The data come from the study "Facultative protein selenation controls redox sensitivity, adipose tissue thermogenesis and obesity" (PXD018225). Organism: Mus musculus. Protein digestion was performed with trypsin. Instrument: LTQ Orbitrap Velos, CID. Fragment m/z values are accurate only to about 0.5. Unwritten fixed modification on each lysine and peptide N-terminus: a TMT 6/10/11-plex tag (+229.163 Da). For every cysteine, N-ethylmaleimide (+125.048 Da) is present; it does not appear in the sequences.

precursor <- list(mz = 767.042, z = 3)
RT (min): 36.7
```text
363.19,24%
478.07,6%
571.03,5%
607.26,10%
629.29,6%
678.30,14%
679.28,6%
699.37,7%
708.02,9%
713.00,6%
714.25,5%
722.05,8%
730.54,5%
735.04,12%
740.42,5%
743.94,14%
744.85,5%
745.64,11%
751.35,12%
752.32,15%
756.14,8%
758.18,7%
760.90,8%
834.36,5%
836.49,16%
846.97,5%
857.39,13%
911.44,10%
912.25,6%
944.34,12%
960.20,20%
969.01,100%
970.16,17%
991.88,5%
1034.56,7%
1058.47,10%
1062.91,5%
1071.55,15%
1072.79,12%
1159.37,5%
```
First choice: RVGLIGSCTNSSYEDMGR
Posterior probability: 99%
Modified residues: only the fixed ones
Molecular formula: C92[13C]4H156N27[15N]O33S2
Intensity explained: 58%
Protein's organism: Mus musculus
Termini: one end was not made by the enzyme
Peak annotations:
ion	m/z
y3	363.19
y4	478.07
y5	607.26
y7	857.39
y8	944.34
y9	1058.47
y10	1159.37
b8^2	571.03
b10^2	678.30
b11^2	722.05
b13^2	846.97
b14^2	911.44
b15^2	969.01
b16^2	1034.56
b17^2	1062.91
y6-H2O	752.32
b11-H2O^2	713.00
b15-H2O^2	960.20